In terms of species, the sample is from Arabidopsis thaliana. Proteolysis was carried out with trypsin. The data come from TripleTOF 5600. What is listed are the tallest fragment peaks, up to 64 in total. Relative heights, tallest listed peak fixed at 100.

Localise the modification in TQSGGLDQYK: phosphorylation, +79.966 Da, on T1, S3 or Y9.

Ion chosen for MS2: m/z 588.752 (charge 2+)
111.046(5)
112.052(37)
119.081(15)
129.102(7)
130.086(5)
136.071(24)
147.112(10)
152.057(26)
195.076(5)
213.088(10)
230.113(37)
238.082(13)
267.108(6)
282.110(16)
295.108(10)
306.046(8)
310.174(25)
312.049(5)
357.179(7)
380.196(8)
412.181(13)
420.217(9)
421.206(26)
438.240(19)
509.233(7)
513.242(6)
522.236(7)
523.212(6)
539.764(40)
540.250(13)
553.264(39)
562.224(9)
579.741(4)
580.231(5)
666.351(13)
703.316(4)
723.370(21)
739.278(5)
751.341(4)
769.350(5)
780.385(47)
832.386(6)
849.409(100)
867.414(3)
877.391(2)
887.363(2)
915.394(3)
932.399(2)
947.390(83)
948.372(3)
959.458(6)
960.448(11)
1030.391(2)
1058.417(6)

The site is S3: TQS[+79.9663]GGLDQYK. Localization to S3 is in line with b2 at 230.113 and y8 at 947.390; localization to T1 is not. A fit to y2 at 310.174, y4 at 553.264 and y7 at 780.385 is obtained with S3 and not with Y9.

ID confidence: 99%
Explained peaks:
129.10  y1-H2O
130.09  y1-NH3
147.11  y1
213.09  b2-NH3
230.11  b2
310.17  y2
357.18  LDQ internal
421.21  y3-NH3
438.24  y3
539.76  precursor-H3PO4^2
553.26  y4
579.74  precursor-H2O^2
580.23  precursor-NH3^2
666.35  y5
723.37  y6
739.28  b7
769.35  b8-H3PO4
780.39  y7
849.41  y8-H3PO4
932.40  b9-H3PO4
947.39  y8
1030.39  b9
1058.42  y9-NH3